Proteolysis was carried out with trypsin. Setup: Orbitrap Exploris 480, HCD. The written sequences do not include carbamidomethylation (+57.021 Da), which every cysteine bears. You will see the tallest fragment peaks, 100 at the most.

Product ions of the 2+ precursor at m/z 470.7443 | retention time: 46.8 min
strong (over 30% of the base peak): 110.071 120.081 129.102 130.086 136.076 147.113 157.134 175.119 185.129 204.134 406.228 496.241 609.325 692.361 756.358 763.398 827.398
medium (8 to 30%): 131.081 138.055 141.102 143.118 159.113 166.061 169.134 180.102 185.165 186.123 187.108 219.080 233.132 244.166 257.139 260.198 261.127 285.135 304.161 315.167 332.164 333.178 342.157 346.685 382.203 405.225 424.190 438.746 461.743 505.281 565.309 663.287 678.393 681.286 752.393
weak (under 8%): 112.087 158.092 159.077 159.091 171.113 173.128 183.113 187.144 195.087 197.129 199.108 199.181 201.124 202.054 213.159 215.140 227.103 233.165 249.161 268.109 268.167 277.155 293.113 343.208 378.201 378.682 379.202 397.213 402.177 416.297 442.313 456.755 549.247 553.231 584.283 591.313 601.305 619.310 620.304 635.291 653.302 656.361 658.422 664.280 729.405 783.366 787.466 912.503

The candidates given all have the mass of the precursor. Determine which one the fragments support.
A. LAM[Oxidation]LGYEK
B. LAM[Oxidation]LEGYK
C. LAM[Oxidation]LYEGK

C - LAM[Oxidation]LYEGK.

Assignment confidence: almost certain, 99%
Peak assignments: y1-H2O (129.102); y1-NH3 (130.086); imm(Y) (136.076); y1 (147.113); a2 (157.134); b2 (185.129); y2-H2O (186.123); y2-NH3 (187.108); y2 (204.134); b3-CH4SO (268.167); y3-H2O (315.167); b3 (332.164); y3 (333.178); y6-CH4SO++ (346.685); y6++ (378.682); int. M[Oxidation]LY (424.190); p-CH4SO++ (438.746); p-H2O++ (461.743); y4 (496.241); int. M[Oxidation]LYE (553.231); y5-H2O (591.313); y5 (609.325); y6-CH4SO (692.361); y6 (756.358); y7-CH4SO (763.398); y7 (827.398)